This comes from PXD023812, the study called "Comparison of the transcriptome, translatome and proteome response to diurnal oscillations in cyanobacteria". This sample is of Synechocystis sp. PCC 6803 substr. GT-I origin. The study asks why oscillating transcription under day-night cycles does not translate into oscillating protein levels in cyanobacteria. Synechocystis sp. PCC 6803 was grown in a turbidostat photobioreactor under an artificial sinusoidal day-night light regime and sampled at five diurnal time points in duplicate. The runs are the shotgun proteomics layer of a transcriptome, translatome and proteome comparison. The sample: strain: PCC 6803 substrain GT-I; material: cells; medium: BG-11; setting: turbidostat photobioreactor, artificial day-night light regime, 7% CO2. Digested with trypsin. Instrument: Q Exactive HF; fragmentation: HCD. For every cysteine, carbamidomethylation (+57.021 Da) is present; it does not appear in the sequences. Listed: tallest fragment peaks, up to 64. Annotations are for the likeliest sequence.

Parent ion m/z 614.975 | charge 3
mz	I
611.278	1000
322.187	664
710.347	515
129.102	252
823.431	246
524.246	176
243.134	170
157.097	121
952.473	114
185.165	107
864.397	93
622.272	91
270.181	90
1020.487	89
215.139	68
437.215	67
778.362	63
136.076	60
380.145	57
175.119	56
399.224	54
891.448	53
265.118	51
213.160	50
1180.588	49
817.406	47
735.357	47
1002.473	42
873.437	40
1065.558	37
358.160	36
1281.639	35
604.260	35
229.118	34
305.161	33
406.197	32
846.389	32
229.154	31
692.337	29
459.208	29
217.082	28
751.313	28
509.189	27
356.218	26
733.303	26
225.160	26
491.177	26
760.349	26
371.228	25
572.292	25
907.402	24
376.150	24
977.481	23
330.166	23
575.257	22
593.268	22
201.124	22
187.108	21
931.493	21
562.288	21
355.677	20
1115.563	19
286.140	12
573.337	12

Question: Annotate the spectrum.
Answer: a2 129.102, imm. Y 136.076, b2 157.097, y1 175.119, int VL-CO 185.165, int VS 187.108, int DL-CO 201.124, int VL 213.160, int LE-CO 215.139, int TD 217.082, int DL 229.118, int LE 243.134, int YT 265.118, b3 270.181, y2-NH3 305.161, y2 322.187, int TDL 330.166, y6(2+) 355.677, int LEL 356.218, int DLE 358.160, a4 371.228, int YTD 380.145, b4 399.224, int LEY 406.197, y3 437.215, int TDLE 459.208, int EYTD 509.189, y4 524.246, b5 562.288, y5-H2O 593.268, y5 611.278, y6-H2O 692.337, y6 710.347, b7-H2O 760.349, b7 778.362, y7 823.431, b8-H2O 873.437, b8 891.448, y8 952.473, b9-H2O 1002.473, b9 1020.487, y9 1065.558, b10-H2O 1115.563, y10 1180.588, y11 1281.639

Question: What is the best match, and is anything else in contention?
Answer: GVLEYTDLELVSSDFR [99%]

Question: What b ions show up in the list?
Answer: b2, b3, b4, b5, b7, b8 and b9.